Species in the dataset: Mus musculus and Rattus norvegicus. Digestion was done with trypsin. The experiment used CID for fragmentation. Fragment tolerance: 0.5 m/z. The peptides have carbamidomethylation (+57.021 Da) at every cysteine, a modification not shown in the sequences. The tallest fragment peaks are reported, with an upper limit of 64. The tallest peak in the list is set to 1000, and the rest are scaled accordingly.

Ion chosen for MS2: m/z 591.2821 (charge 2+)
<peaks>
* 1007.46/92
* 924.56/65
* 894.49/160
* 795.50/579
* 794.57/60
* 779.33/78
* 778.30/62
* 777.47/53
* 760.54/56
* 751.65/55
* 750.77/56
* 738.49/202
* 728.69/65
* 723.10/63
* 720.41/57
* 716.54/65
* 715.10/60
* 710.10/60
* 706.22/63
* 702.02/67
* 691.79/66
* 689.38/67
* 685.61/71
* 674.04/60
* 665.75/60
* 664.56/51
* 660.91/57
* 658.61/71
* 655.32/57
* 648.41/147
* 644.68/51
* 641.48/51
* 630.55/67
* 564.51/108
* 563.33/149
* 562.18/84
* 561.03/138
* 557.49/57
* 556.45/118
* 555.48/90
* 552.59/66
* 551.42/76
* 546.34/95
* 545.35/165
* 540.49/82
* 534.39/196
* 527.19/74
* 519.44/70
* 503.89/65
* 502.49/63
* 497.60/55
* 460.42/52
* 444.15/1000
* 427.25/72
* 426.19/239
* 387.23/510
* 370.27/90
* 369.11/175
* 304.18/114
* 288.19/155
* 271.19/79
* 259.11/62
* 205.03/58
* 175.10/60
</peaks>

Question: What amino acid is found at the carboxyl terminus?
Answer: Residue: arginine (R).

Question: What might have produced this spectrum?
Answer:
  (fo)-DNEGFGFVLR, 0.90

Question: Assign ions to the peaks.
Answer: [(444.15, "b(4)"), (795.50, "y(7)"), (387.23, "y(3) or b(3)"), (426.19, "b(4)-H2O"), (738.49, "y(6)"), (534.39, "y(4)"), (369.11, "b(3)-H2O"), (894.49, "b(8)"), (288.19, "y(2)"), (563.33, "a(5)"), (648.41, "b(6)"), (1007.46, "b(9)"), (271.19, "y(2)-NH3"), (924.56, "y(8)"), (778.30, "b(7)-NH3"), (175.10, "y(1)")]